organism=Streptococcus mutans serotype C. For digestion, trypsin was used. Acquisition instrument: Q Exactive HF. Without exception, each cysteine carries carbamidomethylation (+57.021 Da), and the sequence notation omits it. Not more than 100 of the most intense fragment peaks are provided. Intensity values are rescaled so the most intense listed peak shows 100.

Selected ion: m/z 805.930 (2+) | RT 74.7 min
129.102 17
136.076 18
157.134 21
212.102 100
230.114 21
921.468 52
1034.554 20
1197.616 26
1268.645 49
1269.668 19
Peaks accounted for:
129.102,y1-H2O
136.076,imm(Y)
212.102,b3-H2O
230.114,b3
921.468,y8
1034.554,y9
1197.616,y10
1268.645,y11
Best candidate: ASAIAYINANTFVQK
Conf.: very likely, 90%
Not ruled out: none in contention
Modified residues: none
Chemical formula: C73H115N19O22
Calculated mass: 1609.8464 Da
Matched intensity: 88%
Backbone bonds with an ion: 5 of 14
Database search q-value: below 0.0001
Organism: Streptococcus mutans
Measured neutral mass: 1609.845 Da
Stretches of unproven order: A1-A3, N8-K15